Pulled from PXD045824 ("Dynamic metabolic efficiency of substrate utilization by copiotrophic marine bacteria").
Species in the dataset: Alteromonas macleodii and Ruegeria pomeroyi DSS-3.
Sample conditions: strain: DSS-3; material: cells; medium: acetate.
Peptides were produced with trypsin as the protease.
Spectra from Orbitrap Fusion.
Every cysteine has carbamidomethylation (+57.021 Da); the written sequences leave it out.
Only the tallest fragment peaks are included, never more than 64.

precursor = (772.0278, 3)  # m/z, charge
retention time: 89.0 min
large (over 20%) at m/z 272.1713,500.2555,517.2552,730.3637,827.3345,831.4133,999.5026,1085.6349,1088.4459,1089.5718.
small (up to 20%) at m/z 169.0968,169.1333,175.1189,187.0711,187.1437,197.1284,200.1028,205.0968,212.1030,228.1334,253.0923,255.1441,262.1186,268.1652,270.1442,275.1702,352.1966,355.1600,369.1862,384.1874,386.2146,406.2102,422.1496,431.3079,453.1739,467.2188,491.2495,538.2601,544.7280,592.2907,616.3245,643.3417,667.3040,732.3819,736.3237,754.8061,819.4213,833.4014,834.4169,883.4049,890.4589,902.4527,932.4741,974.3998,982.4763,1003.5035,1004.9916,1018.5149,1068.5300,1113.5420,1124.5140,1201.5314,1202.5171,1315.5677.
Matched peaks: 169.0968 PA internal; 175.1189 y1; 187.0711 DA internal; 187.1437 a2; 197.1284 b2-H2O; 212.1030 NP internal; 228.1334 NL internal; 253.0923 HD internal; 255.1441 y2-NH3; 262.1186 FN internal; 270.1442 PAT internal; 272.1713 y2; 352.1966 b3; 369.1862 y3-NH3; 384.1874 NPAT internal; 386.2146 y3; 422.1496 CFN internal; 453.1739 HDAE internal; 467.2188 b4; 491.2495 y9-H2O(2+); 500.2555 y9(2+); 517.2552 y4; 538.2601 b5; 544.7280 b9(2+); 616.3245 y5; 667.3040 b6; 730.3637 y6; 827.3345 b7; 831.4133 y7; 902.4527 y8; 974.3998 b8; 982.4763 y9-NH3; 999.5026 y9; 1088.4459 b9; 1113.5420 y10; 1201.5314 b10; 1315.5677 b11
ID: TIHDAECFNLNPATNVMNPR - 0.99
Modified residues: only the fixed ones
Elemental formula: C97H152N30O32S2
Mass error: -0.6 ppm
Share of listed intensity explained: 66%
Backbone bonds with an ion: 17 of 19
From protein: Serine hydroxymethyltransferase (glyA-3, Q5LMN4)
Residues: 37-56
Taxon: Ruegeria pomeroyi
Order taken from the database: T1-H3